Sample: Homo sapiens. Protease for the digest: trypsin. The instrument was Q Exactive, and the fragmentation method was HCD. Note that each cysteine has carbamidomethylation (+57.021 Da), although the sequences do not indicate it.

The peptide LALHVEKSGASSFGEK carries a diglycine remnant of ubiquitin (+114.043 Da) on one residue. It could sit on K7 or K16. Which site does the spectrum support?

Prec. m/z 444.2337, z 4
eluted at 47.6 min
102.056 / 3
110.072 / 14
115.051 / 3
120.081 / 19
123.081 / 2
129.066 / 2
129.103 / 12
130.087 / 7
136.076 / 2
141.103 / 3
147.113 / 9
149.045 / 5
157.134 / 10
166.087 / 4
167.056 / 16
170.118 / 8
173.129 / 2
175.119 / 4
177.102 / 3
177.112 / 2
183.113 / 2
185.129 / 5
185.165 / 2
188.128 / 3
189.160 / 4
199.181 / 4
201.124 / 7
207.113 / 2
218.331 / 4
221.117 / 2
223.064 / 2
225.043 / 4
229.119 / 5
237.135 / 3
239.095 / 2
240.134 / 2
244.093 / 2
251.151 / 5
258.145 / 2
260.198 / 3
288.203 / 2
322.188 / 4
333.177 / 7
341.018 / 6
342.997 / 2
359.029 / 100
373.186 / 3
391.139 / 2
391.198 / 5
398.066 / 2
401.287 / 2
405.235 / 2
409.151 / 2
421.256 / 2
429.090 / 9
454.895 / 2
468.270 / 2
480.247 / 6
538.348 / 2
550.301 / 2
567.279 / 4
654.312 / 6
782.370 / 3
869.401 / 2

K7, not K16, is consistent with y1 at 147.113, y3 at 333.177 and y6 at 654.312. The modification resides on K7; written in full, LALHVEK(+114.04)SGASSFGEK.

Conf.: high
Peak labels:
mz,ion
102.056,imm. E
110.072,imm. H
120.081,imm. F
129.103,y1-H2O
130.087,y1-NH3
147.113,y1
157.134,a2
185.129,b2
258.145,y2-H2O
322.188,int. ALH
333.177,y3
421.256,int. ALHV
480.247,y4
567.279,y5
654.312,y6
782.370,y8
869.401,y9